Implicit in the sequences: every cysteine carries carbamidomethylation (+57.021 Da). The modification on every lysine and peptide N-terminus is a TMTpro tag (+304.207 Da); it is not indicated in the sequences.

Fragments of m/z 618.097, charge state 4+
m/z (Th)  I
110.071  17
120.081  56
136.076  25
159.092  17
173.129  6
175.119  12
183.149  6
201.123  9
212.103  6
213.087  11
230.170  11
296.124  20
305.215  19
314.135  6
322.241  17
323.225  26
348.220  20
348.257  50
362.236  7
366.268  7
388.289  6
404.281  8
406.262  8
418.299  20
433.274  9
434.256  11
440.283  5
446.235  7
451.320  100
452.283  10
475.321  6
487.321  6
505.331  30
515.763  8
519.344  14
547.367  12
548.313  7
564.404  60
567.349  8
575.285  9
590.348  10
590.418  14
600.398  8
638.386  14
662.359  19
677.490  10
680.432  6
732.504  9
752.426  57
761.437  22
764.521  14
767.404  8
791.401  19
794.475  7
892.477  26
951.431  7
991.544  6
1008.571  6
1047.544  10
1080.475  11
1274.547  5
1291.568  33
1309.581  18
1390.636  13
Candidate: GWNECEQTVALLSLLK (near certain, 99%)
Modified residues: only the fixed ones; Formula: C98[13C]14H183N23[15N]4O32S; Calculated monoisotopic mass: 2468.3594 Da; Bonds covered: 11 of 15; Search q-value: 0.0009; Neutral mass: 2468.359 Da
Peaks accounted for: 159.092 is immonium W, 305.215 is intact tag, 362.236 is b_1, 451.320 is y_1, 548.313 is b_2, 564.404 is y_2, 662.359 is b_3, 677.490 is y_3, 764.521 is y_4, 791.401 is b_4, 951.431 is b_5, 1080.475 is b_6, 1291.568 is b_8-18, 1309.581 is b_8, 1390.636 is b_9-18

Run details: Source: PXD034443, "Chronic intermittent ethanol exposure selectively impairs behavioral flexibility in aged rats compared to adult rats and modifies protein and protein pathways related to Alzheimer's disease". Sample from Rattus norvegicus. Experimental condition: material: hippocampus; time: young adult (8 weeks old at start); tmt mix: ethanol gavage and water gavage rats; fraction: 12. The proteins underwent trypsin digestion. Analysis was carried out on Q Exactive HF.